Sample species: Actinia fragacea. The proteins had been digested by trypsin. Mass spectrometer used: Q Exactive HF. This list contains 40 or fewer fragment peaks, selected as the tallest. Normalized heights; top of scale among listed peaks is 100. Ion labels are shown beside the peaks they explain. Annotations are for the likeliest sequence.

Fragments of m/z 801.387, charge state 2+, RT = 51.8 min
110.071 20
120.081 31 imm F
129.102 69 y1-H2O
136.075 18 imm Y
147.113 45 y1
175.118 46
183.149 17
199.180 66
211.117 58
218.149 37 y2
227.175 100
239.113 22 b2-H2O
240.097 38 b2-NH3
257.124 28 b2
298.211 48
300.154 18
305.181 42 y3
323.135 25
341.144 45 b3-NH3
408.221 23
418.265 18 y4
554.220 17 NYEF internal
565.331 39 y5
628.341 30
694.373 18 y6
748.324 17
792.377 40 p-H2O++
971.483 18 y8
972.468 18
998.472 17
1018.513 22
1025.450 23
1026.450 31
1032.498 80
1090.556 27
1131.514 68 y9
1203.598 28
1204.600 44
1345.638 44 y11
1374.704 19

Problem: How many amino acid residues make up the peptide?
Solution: 13 residues.

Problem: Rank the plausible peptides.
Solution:
1. QQTLC(+57.02)NYEFLSAK [almost certain, 99%]

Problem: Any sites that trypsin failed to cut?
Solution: None were missed.